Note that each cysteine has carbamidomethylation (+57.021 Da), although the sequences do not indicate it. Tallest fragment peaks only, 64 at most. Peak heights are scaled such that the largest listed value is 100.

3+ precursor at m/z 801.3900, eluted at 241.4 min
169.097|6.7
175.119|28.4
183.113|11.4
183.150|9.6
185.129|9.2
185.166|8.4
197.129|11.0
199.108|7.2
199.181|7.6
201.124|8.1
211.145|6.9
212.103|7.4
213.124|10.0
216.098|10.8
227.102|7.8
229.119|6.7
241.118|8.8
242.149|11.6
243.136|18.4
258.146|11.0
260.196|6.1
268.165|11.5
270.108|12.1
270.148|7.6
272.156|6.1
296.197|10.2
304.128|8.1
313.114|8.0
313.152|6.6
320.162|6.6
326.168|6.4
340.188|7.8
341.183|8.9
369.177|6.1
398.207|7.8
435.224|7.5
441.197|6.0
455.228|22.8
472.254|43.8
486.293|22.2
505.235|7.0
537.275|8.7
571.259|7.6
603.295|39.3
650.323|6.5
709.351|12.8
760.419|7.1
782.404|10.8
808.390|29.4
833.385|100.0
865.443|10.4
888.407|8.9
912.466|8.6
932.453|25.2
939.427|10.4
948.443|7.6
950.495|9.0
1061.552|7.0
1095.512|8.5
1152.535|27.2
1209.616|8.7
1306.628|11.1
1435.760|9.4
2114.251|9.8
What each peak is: y(1) 175.119 | y(4) 472.254 | y(5) 603.295 | y(7) 833.385 | y(8) 932.453 | y(9) 1095.512 | y(10) 1152.535 | b(2) 201.124 | b(5) 537.275 | y(4)-NH3 455.228 | b(2)-H2O 183.113 | b(7)-H2O 760.419 | int. PA 169.097 | int. AI 185.129 | int. IQ 242.149 | int. GYV 320.162
Peptide: ISHQAIQILGGMGYVTEMPAER at M+1, likely, 65% or ISHQAIQ[Deamidated]ILGGMGYVTEMPAER, unlikely, 25%
Either deamidation, or the instrument picked a heavier isotope.
Precursor neutral mass: 2401.148 Da (M+1 peak)

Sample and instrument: Sample organism: Homo sapiens. Sample conditions: material: colon mucosa biopsy (sigmoid); clinical group: healthy control; method: nanoLC C18, Q Exactive Plus, positive DDA, label-free. Frag. method: HCD.